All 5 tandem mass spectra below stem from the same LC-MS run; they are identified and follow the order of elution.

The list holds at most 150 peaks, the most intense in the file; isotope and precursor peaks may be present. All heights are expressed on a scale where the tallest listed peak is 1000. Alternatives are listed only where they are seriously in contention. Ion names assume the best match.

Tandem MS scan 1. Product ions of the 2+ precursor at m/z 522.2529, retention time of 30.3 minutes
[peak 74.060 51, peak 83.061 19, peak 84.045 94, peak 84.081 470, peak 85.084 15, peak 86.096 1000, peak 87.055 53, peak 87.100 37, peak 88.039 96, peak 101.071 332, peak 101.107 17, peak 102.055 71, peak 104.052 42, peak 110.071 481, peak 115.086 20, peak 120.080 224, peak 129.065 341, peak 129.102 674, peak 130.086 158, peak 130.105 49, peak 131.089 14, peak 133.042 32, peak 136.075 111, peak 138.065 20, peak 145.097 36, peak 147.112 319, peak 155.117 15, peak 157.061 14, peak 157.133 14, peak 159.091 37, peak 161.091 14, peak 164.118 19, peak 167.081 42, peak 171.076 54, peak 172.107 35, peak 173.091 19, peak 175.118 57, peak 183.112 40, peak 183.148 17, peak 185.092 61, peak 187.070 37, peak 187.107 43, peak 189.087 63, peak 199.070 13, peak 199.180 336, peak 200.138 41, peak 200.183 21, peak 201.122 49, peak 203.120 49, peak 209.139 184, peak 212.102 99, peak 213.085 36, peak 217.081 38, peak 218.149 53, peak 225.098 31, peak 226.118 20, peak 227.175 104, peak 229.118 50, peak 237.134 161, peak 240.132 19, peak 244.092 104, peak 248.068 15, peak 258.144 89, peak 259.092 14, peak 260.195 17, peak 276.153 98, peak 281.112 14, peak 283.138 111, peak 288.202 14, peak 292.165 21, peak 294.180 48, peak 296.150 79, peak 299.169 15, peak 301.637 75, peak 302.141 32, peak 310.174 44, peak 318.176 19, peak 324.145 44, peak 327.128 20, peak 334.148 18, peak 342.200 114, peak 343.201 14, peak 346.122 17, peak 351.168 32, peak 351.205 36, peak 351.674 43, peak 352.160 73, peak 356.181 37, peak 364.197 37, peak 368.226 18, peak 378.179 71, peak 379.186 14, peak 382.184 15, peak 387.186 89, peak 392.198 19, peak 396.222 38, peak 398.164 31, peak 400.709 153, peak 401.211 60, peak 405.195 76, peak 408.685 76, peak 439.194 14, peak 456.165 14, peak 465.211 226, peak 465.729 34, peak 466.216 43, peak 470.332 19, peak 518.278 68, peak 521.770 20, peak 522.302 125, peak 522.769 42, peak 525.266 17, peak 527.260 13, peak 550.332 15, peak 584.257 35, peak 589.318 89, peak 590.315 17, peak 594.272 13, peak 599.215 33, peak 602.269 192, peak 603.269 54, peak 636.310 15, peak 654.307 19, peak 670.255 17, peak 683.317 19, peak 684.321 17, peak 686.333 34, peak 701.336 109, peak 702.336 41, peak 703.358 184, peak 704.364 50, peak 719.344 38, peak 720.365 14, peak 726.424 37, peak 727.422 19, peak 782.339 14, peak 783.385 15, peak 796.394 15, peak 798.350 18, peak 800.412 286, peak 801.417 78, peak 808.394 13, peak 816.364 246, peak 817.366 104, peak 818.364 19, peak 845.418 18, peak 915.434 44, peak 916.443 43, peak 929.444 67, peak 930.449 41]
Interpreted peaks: 84.045 immonium E-H2O; 84.081 immonium K-NH3; 85.084 immonium K-NH3 isotope; 86.096 immonium L/I; 87.055 immonium N; 87.100 immonium L/I isotope; 88.039 immonium D; 101.071 a2; 101.107 immonium K; 102.055 immonium E; 129.065 b2; 129.102 y1-H2O; 130.086 y1-NH3; 130.105 y1-H2O isotope; 131.089 y1-NH3 isotope; 147.112 y1; 244.092 b3; 258.144 y2-H2O; 276.153 y2; 283.138 internal PNA; 299.169 internal NAL; 327.128 internal DPN; 387.186 y3-H2O; 392.198 y7-NH3^2+; 396.222 internal PNAL; 398.164 internal ADPN; 400.709 y7^2+; 401.211 y7^2+ isotope; 405.195 y3; 518.278 y4; 525.266 internal PNALE; 589.318 y5; 590.315 y5 isotope; 654.307 internal PNALEE; 686.333 y6-NH3; 703.358 y6; 704.364 y6 isotope; 783.385 y7-NH3; 800.412 y7; 801.417 y7 isotope; 915.434 y8; 916.443 y8 isotope
Interpretation: GADPNALEEK - almost certain
Chemical formula: C43H70N12O18
Monoisotopic mass: 1042.4931 Da
Backbone bonds with an ion: 8 of 9
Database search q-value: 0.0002
Measured neutral mass: 1042.491 Da

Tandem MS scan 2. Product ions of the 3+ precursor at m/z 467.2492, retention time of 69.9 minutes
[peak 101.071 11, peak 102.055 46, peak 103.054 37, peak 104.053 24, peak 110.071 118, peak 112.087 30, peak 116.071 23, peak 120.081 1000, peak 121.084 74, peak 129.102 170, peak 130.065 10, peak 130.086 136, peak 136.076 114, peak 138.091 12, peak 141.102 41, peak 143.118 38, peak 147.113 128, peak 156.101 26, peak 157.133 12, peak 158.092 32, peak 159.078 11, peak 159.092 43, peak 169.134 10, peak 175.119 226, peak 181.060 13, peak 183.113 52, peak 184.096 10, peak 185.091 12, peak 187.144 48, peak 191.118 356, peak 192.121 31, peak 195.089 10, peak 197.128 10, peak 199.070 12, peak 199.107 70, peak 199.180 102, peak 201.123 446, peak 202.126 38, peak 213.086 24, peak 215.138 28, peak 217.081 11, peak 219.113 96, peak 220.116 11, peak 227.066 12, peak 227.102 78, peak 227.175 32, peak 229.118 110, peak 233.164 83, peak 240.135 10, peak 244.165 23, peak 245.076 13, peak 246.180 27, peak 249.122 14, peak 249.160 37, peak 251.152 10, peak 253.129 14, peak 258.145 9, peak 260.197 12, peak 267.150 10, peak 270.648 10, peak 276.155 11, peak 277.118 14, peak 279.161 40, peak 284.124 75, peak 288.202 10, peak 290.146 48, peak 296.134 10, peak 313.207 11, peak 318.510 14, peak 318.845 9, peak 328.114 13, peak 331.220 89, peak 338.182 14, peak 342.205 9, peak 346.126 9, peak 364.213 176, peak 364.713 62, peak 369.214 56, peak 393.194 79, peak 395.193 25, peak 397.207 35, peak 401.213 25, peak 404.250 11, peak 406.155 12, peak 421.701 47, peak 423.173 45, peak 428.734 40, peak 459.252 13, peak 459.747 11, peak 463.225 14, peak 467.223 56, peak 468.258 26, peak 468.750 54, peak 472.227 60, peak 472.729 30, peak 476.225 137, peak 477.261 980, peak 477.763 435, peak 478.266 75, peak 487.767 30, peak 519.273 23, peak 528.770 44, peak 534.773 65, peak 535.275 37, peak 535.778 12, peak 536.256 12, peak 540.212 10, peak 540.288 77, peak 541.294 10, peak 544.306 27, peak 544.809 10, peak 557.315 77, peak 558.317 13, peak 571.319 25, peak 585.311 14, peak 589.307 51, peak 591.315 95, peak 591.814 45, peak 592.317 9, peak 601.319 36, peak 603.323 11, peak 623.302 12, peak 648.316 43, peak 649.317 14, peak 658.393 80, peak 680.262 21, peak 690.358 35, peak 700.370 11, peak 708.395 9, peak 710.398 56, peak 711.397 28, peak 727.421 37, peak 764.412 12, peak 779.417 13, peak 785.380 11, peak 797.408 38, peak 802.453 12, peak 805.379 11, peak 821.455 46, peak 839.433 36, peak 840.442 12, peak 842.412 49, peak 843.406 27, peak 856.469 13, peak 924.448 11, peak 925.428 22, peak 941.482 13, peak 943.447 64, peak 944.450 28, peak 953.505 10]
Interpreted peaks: 102.055 immonium E; 112.087 immonium R-NH3; 120.081 immonium F; 121.084 immonium F isotope; 158.092 y1-NH3; 175.119 y1; 185.091 internal DP-CO; 191.118 a2; 192.121 a2 isotope; 199.107 internal PE-CO; 213.086 internal DP; 219.113 b2; 220.116 b2 isotope; 227.102 internal PE; 270.648 y4-NH3^2+; 279.161 y4^2+; 284.124 internal PEG; 313.207 y2-H2O; 331.220 y2; 364.213 y6^2+; 364.713 y6^2+ isotope; 397.207 internal PEGL; 428.734 y7^2+; 477.261 y8^2+; 477.763 y8^2+ isotope; 478.266 y8^2+ 2nd isotope; 534.773 y9^2+; 535.275 y9^2+ isotope; 535.778 y9^2+ 2nd isotope; 540.288 y4-NH3; 541.294 y4-NH3 isotope; 557.315 y4; 558.317 y4 isotope; 591.315 y10^2+; 591.814 y10^2+ isotope; 592.317 y10^2+ 2nd isotope; 623.302 internal PEGLPE; 700.370 precursor^2+; 710.398 y6-NH3; 711.397 y6-NH3 isotope; 727.421 y6; 839.433 y7-NH3; 840.442 y7-NH3 isotope; 856.469 y7
Interpretation: AFIDPEGLPERR - almost certain
Chemical formula: C62H98N18O19
Monoisotopic mass: 1398.7256 Da
Backbone bonds with an ion: 8 of 11
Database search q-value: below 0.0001
Measured neutral mass: 1398.726 Da
Probable co-eluting peptide: DLLLTGHEDGTVK (3+, m/z 466.58): 147.113 y1; 229.118 b2; 246.180 y2; 404.250 y4; 519.273 y5; 648.316 y6; 785.380 y7; 943.447 y9

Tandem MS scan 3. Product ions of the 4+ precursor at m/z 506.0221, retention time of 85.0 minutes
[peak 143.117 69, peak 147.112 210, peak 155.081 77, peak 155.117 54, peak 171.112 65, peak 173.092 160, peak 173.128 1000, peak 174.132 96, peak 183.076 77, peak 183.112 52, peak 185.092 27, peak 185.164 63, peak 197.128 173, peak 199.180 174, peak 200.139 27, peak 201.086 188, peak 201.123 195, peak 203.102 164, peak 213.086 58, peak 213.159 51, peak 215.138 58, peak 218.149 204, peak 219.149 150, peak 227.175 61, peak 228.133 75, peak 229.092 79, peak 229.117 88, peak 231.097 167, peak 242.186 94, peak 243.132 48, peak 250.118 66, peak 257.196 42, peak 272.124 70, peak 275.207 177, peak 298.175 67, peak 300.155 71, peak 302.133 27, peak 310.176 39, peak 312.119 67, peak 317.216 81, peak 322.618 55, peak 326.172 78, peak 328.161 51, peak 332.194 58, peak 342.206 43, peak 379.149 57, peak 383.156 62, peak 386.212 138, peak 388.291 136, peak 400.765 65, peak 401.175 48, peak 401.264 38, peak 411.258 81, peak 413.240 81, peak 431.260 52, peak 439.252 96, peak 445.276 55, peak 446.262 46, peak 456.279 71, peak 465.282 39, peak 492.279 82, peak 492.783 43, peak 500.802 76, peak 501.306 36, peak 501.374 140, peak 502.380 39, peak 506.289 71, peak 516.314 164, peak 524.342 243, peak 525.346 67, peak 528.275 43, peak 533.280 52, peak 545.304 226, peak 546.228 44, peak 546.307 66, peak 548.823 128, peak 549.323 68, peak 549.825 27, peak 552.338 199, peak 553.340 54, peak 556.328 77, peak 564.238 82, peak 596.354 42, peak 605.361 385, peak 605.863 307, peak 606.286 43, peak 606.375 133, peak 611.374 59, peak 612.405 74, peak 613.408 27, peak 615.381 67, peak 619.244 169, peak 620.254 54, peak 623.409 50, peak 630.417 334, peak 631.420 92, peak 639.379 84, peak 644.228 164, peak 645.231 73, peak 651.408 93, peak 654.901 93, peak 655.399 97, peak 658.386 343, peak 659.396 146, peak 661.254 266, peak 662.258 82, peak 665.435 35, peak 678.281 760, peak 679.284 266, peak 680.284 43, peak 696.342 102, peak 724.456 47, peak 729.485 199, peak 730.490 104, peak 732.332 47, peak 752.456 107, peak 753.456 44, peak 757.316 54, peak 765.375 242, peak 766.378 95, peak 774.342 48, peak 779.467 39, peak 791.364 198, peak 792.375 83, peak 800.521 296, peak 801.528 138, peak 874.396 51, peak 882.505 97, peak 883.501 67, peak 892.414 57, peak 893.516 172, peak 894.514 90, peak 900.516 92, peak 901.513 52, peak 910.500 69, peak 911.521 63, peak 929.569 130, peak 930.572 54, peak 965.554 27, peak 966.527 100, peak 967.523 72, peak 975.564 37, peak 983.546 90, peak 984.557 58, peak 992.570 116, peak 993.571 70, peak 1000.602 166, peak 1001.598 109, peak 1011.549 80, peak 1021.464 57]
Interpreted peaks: 147.112 y1; 250.118 a2; 257.196 y2-H2O; 272.124 internal AEA; 275.207 y2; 300.155 internal EAV; 302.133 internal TEA; 388.291 y3; 400.765 y7^2+; 401.175 internal RED; 401.264 y7^2+ isotope; 413.240 internal AVEL; 456.279 y8-H2O^2+; 465.282 y8^2+; 500.802 y9^2+; 501.306 y9^2+ isotope; 501.374 y4; 502.380 y4 isotope; 546.228 b4-NH3; 564.238 internal YRED; 612.405 y5-H2O; 613.408 y5-H2O isotope; 630.417 y5; 631.420 y5 isotope; 661.254 b5-NH3; 662.258 b5-NH3 isotope; 678.281 b5; 679.284 b5 isotope; 680.284 b5 2nd isotope; 729.485 y6; 730.490 y6 isotope; 774.342 b6-NH3; 791.364 b6; 800.521 y7; 801.528 y7 isotope; 874.396 b7-H2O; 892.414 b7; 929.569 y8; 930.572 y8 isotope; 1000.602 y9; 1001.598 y9 isotope; 1021.464 b8
Interpretation: NYREDITEAEAVELLKK - highly likely
Chemical formula: C88H145N23O31
Monoisotopic mass: 2020.0477 Da
Backbone bonds with an ion: 12 of 16
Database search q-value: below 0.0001
Measured neutral mass: 2020.059 Da

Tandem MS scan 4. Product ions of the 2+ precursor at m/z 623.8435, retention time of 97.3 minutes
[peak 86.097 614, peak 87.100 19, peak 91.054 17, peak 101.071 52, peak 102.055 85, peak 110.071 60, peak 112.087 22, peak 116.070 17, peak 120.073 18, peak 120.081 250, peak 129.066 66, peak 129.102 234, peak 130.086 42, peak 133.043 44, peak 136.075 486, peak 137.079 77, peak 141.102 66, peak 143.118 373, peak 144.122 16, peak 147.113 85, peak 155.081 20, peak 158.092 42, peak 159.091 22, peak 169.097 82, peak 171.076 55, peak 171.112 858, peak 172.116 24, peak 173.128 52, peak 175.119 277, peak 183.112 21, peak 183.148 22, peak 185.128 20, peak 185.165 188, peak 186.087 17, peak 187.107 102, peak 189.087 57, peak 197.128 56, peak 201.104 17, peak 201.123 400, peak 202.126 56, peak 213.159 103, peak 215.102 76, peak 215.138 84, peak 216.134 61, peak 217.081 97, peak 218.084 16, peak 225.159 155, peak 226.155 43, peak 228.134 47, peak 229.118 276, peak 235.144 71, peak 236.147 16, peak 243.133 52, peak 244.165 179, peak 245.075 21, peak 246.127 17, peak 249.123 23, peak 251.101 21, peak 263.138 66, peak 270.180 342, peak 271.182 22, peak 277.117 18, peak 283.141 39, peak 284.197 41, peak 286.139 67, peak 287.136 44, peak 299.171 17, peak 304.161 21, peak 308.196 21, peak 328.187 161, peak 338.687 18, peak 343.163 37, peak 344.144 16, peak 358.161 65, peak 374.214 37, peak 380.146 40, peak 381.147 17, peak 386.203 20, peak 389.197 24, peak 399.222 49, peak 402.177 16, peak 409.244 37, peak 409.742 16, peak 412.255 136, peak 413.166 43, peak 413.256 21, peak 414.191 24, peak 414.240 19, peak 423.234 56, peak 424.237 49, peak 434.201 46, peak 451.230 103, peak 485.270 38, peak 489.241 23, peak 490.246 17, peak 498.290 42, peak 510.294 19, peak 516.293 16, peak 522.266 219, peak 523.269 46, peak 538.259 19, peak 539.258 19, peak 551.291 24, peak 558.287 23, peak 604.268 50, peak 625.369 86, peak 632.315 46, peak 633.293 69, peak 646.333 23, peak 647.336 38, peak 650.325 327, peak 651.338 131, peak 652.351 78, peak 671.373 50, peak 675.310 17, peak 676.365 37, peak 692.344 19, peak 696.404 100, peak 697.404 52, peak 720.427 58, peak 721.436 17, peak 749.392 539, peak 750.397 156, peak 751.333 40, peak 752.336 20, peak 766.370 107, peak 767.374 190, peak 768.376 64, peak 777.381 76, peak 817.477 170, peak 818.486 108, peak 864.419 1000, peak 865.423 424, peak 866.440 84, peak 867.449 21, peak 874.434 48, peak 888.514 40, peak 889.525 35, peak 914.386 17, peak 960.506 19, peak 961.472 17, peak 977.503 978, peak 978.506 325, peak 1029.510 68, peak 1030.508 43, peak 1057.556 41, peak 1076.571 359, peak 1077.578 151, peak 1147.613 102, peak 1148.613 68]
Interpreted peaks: 86.097 immonium L/I; 87.100 immonium L/I isotope; 101.071 immonium Q; 102.055 immonium E; 112.087 immonium R-NH3; 120.081 immonium F; 143.118 a2; 144.122 a2 isotope; 158.092 y1-NH3; 171.112 b2; 172.116 b2 isotope; 175.119 y1; 185.165 internal VL-CO; 187.107 internal DV-CO; 201.123 internal LD-CO; 202.126 internal LD-CO isotope; 213.159 internal VL; 215.102 internal DV; 228.134 internal VQ; 229.118 internal LD; 249.123 internal FE-CO; 270.180 b3; 271.182 b3 isotope; 277.117 internal FE; 284.197 internal AVL; 287.136 y2-NH3; 299.171 internal VQA; 304.161 y2; 328.187 internal VLD; 343.163 internal DVQ; 399.222 internal AVLD; 434.201 y3-NH3; 451.230 y3; 498.290 b5; 522.266 y4; 523.269 y4 isotope; 632.315 y5-H2O; 633.293 y5-NH3; 650.325 y5; 749.392 y6; 750.397 y6 isotope; 864.419 y7; 865.423 y7 isotope; 977.503 y8; 978.506 y8 isotope; 1076.571 y9; 1077.578 y9 isotope; 1147.613 y10; 1148.613 y10 isotope
Interpretation: VAVLDVQAFER - almost certain
Chemical formula: C56H91N15O17
Monoisotopic mass: 1245.6717 Da
Backbone bonds with an ion: 10 of 10
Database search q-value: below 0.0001
Measured neutral mass: 1245.672 Da

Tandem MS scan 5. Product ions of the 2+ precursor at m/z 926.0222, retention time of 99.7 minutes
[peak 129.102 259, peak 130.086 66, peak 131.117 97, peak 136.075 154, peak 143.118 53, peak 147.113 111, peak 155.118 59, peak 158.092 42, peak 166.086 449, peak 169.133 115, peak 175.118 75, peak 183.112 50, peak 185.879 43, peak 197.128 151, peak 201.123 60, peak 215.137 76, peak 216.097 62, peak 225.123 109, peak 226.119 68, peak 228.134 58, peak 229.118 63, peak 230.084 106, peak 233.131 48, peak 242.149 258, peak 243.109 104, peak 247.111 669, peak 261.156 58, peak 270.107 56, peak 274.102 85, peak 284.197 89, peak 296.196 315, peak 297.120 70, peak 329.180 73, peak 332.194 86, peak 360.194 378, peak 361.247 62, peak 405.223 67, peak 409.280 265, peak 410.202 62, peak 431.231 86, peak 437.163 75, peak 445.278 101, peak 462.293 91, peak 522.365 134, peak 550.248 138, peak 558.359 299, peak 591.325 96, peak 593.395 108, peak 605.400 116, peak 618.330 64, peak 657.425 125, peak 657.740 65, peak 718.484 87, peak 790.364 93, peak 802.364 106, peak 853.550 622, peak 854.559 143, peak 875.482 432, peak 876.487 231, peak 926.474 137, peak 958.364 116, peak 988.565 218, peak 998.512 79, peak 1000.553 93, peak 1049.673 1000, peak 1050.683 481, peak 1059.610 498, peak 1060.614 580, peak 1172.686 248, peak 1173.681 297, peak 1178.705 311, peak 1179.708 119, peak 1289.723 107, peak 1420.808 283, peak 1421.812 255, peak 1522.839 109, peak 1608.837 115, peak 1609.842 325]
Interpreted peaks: 129.102 y1-H2O; 130.086 y1-NH3; 147.113 y1; 183.112 b2-CH4SO; 247.111 b2; 261.156 y2; 296.196 b3-CH4SO; 332.194 y3; 360.194 b3; 409.280 internal PVVL; 431.231 b4; 445.278 y4; 522.365 internal PVVLL; 558.359 y5; 605.400 internal PVPVVL; 657.425 y6; 802.364 b7; 853.550 y8; 854.559 y8 isotope; 998.512 b9; 1049.673 y10; 1050.683 y10 isotope; 1178.705 y11; 1179.708 y11 isotope; 1289.723 y12-NH3; 1420.808 y13; 1421.812 y13 isotope
Interpretation: VM[+15.9949]LANQEPVPVVLLANK - almost certain
Chemical formula: C83H143N21O24S
Monoisotopic mass: 1850.0336 Da
Backbone bonds with an ion: 12 of 16
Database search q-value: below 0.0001
Measured neutral mass: 1850.030 Da

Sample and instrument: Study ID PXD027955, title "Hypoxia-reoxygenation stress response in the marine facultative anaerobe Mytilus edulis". Source organism: Mytilus edulis. Digestion protease: trypsin. Instrument used: Q Exactive.